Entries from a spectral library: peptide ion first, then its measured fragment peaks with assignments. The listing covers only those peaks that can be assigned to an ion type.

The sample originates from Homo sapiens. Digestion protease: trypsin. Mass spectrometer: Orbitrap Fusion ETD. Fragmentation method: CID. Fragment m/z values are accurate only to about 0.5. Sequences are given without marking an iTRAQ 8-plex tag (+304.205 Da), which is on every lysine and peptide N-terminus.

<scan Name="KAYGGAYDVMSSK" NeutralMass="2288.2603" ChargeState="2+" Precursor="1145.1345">
<mass_to_charge>737.5 1434.8 855.6 1553.8 1318.7 971.6 1552.8 625.5 1533.8 808.6 756.4 767.5 1481.8 856.5 538.4 1534.8 1665.9 972.6 1664.9 451.4 718.0 1482.6 1156.7 970.6 1010.6 1085.6 1136.1 1133.6 1261.7 757.5 626.4 1734.0</mass_to_charge>
<h>100.0 80.0 66.6 53.9 48.3 47.0 46.4 32.7 30.9 30.9 29.7 29.2 27.8 25.6 22.1 21.9 21.2 20.4 20.3 19.8 18.7 15.6 15.2 14.3 14.1 13.9 13.3 13.2 11.3 10.2 10.1 9.5</h>
<annotation>"b1" "b8" "y5" "y12+i" "y10" "b3" "y12" "y3" "b9" "b2" "y4" "b9(2+)" "y11" "y5+i" "y2" "b9+i" "b10+i" "b3+i" "b10" "y1" "b8(2+)" "y11+i" "b6" "y6" "b4-H2O" "b5" "parent-H2O(2+)" "y7" "y9" "y4+i" "y3+i" "b11-H2O"</annotation>
</scan>
Chance of being right: 99%

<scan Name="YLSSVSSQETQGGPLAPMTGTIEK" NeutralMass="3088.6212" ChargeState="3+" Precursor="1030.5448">
<mass_to_charge>1180.7 1181.6 955.5 920.0 1628.8 854.5 590.9 911.4 731.4 1251.8 580.4 1162.6 1629.8 814.9 1910.0 941.6 468.3 851.5 1514.8 855.4 1285.7 1911.0 952.6 1515.7 626.4 451.3 1252.7 1571.8</mass_to_charge>
<h>100.0 61.5 53.9 24.4 9.9 9.8 9.3 9.1 8.8 8.6 7.6 7.6 7.4 7.1 6.8 6.2 5.8 5.7 5.3 5.1 5.0 5.0 4.7 4.6 3.8 3.8 3.6 3.5</h>
<annotation>"y8" "y8+i" "b16(2+)" "b15(2+)" "b13" "b5" "y8(2+)" "b15-H2O(2+) or b15-NH3(2+)" "y11(2+)" "y9" "y2" "y8-H2O" "b13+i" "b13(2+)" "b16" "b6" "b1" "y5" "b11" "b5+i" "b9" "b16+i" "y6" "b11+i" "y9(2+)" "y1" "y9+i" "b12"</annotation>
</scan>
Chance of being right: 99%

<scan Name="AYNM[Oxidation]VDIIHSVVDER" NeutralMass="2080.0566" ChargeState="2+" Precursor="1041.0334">
<mass_to_charge>1067.6 937.5 1014.5 1777.9 841.5 1068.6 823.5 704.4 954.6 1015.6 1240.7 1032.1 304.2 501.3 1127.5 376.3 955.6 997.6 842.5 938.5 936.6 1542.9 653.4 518.2 1182.7 1241.7 800.5 617.4 1377.7 899.4 1378.7 871.5 705.4 539.3 1281.8</mass_to_charge>
<h>100.0 96.2 85.6 67.5 66.9 61.9 58.0 53.9 51.8 50.4 46.9 44.5 38.2 36.7 35.6 34.8 32.0 30.0 29.7 27.7 25.5 24.0 23.3 23.2 22.2 21.7 20.3 19.6 17.9 17.2 17.0 16.4 16.2 16.0 15.3</h>
<annotation>"y9" "y8-NH3" "b6" "b13" "y7" "y9+i" "y7-H2O" "y6" "y8" "b6+i" "b8" "parent-H2O(2+)" "y2" "y4-NH3" "b7" "b1" "y8+i" "b6-NH3" "y7+i" "y8-NH3+i" "y8-H2O" "y13" "b3" "y4" "y10" "b8+i" "b4" "y5" "b9" "b5" "b9+i" "a5" "y6+i" "b2" "y11"</annotation>
</scan>
Chance of being right: 99%